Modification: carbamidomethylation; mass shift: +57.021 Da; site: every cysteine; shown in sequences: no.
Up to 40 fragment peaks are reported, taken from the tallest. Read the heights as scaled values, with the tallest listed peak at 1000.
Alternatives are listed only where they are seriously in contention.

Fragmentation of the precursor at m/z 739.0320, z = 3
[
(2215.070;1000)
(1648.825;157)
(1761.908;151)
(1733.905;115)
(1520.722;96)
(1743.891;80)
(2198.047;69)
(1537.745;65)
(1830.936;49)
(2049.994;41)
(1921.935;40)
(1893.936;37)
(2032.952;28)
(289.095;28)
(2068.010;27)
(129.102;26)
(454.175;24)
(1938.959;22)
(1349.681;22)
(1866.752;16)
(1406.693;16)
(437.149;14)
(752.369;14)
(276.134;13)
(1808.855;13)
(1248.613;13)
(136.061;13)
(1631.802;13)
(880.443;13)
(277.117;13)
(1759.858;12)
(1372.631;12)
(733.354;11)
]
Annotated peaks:
276.134	y2-H2O
277.117	y2-NH3
437.149	y3-NH3
454.175	y3
733.354	parent-NH3 3+
1248.613	b12
1406.693	b14
1520.722	b15
1631.802	b16-NH3
1648.825	b16
1733.905	a17
1743.891	b17-H2O
1761.908	b17
1893.936	a18
1921.935	b18
2032.952	b19-NH3
2049.994	b19
2215.070	parent
Peptide matches: {"[+42.0106]-ANRGATRPNGPNTGNKICQF": "90%"}
Modified residues: acetylation on the N-terminus; Molecular formula: C91H147N33O30S; Precursor mass error: +1.3 ppm; Matched intensity: 82%; Bond coverage: 7 of 19; Protein: Ras-related protein Rab-5A (Rab5a, Q9CQD1); Protein positions: 2-21; Precursor neutral mass: 2214.074 Da; Order not shown by the fragments: A1-N12, T13-G14

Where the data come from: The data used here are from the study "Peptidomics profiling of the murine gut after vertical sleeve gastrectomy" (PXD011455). The analysed material came from Mus musculus. Experimental condition: extract: 80% acetonitrile supernatant, HLB solid phase extraction, reduced and alkylated peptides. Digestion: none; peptides measured without protease treatment. The instrument used was Q Exactive.